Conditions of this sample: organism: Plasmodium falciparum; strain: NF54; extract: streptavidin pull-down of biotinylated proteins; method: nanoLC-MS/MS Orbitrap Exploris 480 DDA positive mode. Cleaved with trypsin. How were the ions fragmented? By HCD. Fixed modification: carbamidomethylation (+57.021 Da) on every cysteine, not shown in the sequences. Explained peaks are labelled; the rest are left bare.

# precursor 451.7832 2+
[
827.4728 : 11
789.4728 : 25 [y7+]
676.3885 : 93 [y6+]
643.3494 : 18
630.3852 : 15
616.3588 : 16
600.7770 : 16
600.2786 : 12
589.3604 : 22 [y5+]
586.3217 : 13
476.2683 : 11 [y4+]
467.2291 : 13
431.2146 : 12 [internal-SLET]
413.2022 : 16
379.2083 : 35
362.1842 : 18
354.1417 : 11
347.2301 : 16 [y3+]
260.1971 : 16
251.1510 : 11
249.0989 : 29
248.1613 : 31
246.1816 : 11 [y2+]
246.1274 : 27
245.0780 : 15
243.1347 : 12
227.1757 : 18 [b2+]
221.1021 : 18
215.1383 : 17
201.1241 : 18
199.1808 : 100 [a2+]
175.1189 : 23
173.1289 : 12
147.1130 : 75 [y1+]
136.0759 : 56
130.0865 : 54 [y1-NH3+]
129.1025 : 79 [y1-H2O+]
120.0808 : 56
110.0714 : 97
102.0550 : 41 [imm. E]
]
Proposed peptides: {"IISLETVK": "very high"}
Modifications: none; Monoisotopic mass: 901.5484 Da; Backbone bonds with an ion: 7 of 7; Precursor neutral mass: 901.552 Da; Residues the ladder does not order: none